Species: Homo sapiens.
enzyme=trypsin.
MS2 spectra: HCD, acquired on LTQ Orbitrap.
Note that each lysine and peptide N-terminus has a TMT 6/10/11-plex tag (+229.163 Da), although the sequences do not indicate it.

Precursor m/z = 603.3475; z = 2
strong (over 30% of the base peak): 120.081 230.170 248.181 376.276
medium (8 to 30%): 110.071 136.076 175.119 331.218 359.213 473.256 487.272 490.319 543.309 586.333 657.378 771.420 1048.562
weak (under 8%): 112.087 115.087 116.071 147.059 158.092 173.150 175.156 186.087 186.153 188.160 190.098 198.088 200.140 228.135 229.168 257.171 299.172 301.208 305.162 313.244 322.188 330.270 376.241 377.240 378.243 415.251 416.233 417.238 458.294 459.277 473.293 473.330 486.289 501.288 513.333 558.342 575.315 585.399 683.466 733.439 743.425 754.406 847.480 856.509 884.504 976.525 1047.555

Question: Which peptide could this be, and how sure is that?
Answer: ENLANIFR
Probability: 99%
Close rivals: nothing close

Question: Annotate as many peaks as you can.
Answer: 230.170: tag ion | 120.081: Imm-F | 175.119: y1 | 771.420: b5 | 657.378: b4 | 359.213: b1 | 473.256: b2 | 331.218: a1 | 847.480: y7 | 558.342: a3 | 158.092: y1-NH3 | 305.162: y2-NH3 | 884.504: b6 | 112.087: Imm-R-NH3 | 743.425: a5 | 299.172: int NLA | 322.188: y2 | 733.439: y6 | 856.509: a6

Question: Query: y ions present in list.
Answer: y1, y2, y6 and y7.